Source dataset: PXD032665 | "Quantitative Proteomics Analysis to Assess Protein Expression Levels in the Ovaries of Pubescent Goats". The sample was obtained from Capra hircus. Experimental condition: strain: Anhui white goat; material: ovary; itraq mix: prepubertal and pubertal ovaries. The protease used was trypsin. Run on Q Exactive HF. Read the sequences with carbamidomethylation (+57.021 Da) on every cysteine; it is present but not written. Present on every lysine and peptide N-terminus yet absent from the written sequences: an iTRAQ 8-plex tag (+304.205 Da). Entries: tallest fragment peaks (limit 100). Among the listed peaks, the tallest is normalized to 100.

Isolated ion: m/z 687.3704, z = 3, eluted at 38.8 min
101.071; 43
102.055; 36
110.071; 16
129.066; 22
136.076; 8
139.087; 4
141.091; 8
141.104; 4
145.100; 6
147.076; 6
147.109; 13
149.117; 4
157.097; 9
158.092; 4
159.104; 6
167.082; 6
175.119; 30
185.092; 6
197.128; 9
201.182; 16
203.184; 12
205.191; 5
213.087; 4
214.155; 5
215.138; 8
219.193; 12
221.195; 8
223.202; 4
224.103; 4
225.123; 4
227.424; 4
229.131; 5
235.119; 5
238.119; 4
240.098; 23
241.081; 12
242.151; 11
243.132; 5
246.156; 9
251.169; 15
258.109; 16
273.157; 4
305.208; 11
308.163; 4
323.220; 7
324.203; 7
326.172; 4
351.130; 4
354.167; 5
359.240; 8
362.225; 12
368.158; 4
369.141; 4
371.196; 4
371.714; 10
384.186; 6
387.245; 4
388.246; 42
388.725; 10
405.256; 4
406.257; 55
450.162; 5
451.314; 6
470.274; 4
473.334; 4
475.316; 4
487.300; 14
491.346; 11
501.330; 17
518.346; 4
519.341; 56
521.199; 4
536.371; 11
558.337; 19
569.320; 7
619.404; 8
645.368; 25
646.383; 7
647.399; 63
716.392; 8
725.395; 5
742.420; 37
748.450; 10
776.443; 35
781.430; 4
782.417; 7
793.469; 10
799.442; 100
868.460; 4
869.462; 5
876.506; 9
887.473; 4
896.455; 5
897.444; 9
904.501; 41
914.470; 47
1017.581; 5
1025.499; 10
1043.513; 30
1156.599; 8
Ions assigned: 799.442 -> y8; 647.399 -> b3; 519.341 -> b2; 406.257 -> b1; 914.470 -> y9; 101.071 -> Q immonium; 904.501 -> b5; 742.420 -> y7; 102.055 -> E immonium; 776.443 -> b4; 175.119 -> y1; 1043.513 -> y10; 645.368 -> y6; 240.098 -> internal-QE-H2O; 558.337 -> y5; 501.330 -> b2-H2O; 258.109 -> internal-QE; 487.300 -> y4; 242.151 -> internal-LQ; 491.346 -> a2; 1025.499 -> y10-H2O; 371.714 -> y7 2+; 748.450 -> a4; 246.156 -> y2; 876.506 -> a5; 157.097 -> internal-PS-CO; 897.444 -> y9-NH3; 359.240 -> y3; 619.404 -> a3; 215.138 -> internal-LE-CO; 1156.599 -> y11; 782.417 -> y8-NH3; 167.082 -> internal-PS-H2O; 185.092 -> internal-PS; 384.186 -> internal-PSAQ; 896.455 -> y9-H2O; 725.395 -> y7-NH3; 1017.581 -> b6; 229.131 -> y2-NH3; 243.132 -> internal-LE; 214.155 -> internal-LQ-CO; 158.092 -> y1-NH3; 225.123 -> internal-LE-H2O; 470.274 -> y4-NH3; 371.196 -> internal-LQE; 887.473 -> b5-NH3; 781.430 -> y8-H2O
Suggested sequence: TLQEQLEN(deam)GPSAQLAR
Conf.: 99%
Competing matches: -
PTMs: deamidation on N8
Precursor mass error: +2.0 ppm
Share of listed intensity explained: 68%
Cleavages seen: 15 of 15
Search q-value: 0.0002
Taxon: Capra hircus
Neutral mass: 2059.089 Da
Order taken from the database: none